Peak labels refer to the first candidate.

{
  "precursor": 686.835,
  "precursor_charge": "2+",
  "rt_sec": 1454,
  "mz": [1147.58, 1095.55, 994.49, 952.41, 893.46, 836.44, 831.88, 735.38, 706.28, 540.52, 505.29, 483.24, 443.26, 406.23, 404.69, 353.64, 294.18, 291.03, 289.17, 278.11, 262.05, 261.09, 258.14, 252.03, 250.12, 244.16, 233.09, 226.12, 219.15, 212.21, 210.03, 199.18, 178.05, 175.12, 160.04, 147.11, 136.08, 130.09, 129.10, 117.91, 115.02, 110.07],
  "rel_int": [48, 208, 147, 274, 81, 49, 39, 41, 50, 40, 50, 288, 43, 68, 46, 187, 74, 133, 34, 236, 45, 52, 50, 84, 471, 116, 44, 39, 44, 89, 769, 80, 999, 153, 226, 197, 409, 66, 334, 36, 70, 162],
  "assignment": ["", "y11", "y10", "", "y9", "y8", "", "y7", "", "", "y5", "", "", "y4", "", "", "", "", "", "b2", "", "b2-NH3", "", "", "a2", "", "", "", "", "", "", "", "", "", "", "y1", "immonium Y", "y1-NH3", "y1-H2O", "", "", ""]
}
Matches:
#1 NYTTGTTEVTASK (0.99)
Elemental formula: C57H93N15O24
Explained intensity: 36%
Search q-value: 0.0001
Observed mass: 1371.655 Da

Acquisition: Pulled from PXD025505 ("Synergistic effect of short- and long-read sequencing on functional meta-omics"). The sample: organism: human gut metagenome; material: feces; clinical group: healthy; extract: protein fraction from sequential DNA/RNA/protein extraction, in-gel tryptic digest. The protease here was trypsin. Mass spectrometer used: Q Exactive HF.